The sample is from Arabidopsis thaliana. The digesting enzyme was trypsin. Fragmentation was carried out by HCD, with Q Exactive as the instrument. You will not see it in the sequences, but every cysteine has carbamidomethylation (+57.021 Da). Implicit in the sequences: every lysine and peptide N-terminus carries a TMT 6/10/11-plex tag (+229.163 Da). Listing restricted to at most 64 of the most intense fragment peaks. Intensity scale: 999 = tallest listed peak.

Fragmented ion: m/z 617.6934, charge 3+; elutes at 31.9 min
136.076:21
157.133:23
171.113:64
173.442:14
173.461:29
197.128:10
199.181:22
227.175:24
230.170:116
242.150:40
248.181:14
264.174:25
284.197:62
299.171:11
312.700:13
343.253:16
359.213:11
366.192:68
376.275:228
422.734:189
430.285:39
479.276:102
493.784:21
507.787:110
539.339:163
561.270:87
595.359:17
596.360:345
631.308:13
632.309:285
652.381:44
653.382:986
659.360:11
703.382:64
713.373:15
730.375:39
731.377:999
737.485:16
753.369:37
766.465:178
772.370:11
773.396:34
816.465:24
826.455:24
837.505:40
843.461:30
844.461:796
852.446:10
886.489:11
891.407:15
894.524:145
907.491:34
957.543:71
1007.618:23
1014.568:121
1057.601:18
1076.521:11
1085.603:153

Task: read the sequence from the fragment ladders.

Given a precursor m/z of 617.6934 and a charge of 3+, the neutral mass equals 1850.058 Da.

Series: y; read from: C-terminus; start: water plus a proton (19.018):
y1 376.275: +357.257 = K(+229.16)
y2 539.339: +163.064 = Y
y3 596.360: +57.021 = G
y4 653.382: +57.022 = G
y5 766.465: +113.083 = L/I
y6 837.505: +71.040 = A
y7 894.524: +57.019 = G
Whole peptide (MH+) minus the last y ion: 956.54 = a gap that this step does not resolve

b-ion series, N-terminus onward, starting at 1.007 (a proton):
b1 359.213: +358.206 = E with the terminal +229.16
b3 561.270: +202.057 = a mass that would fit D + S
b4 632.309: +71.039 = A
b5 731.377: +99.068 = V
b6 844.461: +113.084 = L/I
b7 957.543: +113.082 = L/I
b8 1014.568: +57.025 = G
b9 1085.603: +71.035 = A

These steps get as far as E{202.057}AVLLGALGGYK, leaving the gaps open. L is written for L/I.

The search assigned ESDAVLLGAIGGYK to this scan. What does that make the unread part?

Gap 202.057 -> SD (202.059)
Its calculated mass is 1850.056 Da, and the precursor gives 1850.058.

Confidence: very strong, 99%
Assigned peaks: Y immonium at 136.076, AV internal at 171.113, LL-CO internal at 199.181, LL internal at 227.175, whole tag at 230.170, LGA internal at 242.150, AVL internal at 284.197, GAIG internal at 299.171, b(1) at 359.213, y(1) at 376.275, y(2) at 539.339, b(3) at 561.270, y(3) at 596.360, b(4) at 632.309, y(4) at 653.382, a(5) at 703.382, b(5)-H2O at 713.373, b(5) at 731.377, y(5) at 766.465, a(6) at 816.465, b(6)-H2O at 826.455, y(6) at 837.505, b(6) at 844.461, y(7) at 894.524, b(7) at 957.543, b(8) at 1014.568, b(9) at 1085.603